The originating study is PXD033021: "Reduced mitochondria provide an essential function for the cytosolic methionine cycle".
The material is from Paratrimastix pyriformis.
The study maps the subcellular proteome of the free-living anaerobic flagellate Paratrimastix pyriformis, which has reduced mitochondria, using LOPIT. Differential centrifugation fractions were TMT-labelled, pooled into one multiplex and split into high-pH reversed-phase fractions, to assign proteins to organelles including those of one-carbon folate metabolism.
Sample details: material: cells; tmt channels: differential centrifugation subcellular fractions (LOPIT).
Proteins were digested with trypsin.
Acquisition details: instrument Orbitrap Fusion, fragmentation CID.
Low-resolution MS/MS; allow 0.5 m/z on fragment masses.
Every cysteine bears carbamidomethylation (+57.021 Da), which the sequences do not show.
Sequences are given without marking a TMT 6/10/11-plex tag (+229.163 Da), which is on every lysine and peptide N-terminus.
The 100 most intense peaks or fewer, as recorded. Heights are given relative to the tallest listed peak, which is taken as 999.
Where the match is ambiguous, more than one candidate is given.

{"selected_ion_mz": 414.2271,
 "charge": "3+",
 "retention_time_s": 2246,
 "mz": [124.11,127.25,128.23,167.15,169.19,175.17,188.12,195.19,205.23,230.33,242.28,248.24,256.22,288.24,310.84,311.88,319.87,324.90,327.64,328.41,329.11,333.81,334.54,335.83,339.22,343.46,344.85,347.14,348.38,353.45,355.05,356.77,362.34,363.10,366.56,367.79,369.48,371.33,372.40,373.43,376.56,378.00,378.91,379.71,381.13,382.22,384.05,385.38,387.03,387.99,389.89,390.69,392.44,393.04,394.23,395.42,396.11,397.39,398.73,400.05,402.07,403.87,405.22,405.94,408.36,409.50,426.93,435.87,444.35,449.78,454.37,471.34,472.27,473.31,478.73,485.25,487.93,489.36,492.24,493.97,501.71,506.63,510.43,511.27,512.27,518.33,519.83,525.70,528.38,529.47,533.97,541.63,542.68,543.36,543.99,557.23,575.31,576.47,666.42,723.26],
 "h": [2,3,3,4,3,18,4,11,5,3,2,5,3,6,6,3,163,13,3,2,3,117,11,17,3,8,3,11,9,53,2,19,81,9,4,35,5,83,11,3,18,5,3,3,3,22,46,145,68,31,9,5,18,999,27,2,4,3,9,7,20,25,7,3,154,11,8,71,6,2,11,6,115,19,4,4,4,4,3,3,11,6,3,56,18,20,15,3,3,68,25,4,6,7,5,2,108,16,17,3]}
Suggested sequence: LEGHGM(ox)PVR (prob. 99%)
Formula: C50[13C]4H90N15[15N]O15S
Matched intensity: 36%
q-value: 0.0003
Protein's organism: Paratrimastix pyriformis
Stretches of unproven order: L1-E2, P7-V8
Peak annotations: 333.81 (b4^2); 362.34 (b5^2); 371.33 (y3); 372.40 (y3+i); 385.38 (y7^2); 408.36 (parent-18^3); 435.87 (b6^2); 472.27 (b2); 473.31 (b2+i); 511.27 (b3-18); 512.27 (b3-18+i); 518.33 (y4); 529.47 (b3); 533.97 (b8^2); 575.31 (y5); 576.47 (y5+i)